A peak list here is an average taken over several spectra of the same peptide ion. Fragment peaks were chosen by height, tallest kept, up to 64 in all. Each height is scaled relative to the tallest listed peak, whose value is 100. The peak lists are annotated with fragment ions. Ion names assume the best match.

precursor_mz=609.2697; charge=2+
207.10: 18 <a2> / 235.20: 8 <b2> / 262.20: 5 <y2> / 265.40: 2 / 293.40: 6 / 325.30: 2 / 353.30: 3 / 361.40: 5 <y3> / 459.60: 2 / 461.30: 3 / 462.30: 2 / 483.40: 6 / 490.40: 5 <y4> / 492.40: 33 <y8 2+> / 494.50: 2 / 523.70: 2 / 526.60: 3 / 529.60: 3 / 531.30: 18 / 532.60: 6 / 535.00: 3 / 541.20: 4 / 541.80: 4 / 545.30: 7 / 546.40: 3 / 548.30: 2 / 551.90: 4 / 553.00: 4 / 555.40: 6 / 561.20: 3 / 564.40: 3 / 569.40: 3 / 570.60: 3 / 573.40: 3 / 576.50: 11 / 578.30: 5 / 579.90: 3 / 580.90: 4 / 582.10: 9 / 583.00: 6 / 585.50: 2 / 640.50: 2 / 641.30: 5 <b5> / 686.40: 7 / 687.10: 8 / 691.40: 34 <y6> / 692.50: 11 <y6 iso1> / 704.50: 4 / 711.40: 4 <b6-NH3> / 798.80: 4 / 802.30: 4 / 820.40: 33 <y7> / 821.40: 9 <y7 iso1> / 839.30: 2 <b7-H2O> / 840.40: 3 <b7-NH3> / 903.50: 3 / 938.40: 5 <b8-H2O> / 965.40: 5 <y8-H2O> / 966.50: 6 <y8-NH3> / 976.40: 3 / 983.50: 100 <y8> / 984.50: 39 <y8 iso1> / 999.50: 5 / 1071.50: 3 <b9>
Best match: SFYENSEVDK 0.99
Modifications: none
Monoisotopic mass: 1216.5248 Da
Intensity explained: 63%
Protein's organism: Escherichia coli

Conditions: Taxon: Escherichia coli. Precursors were fragmented using CID. Fragment masses are of low resolution, good to about 0.5 m/z.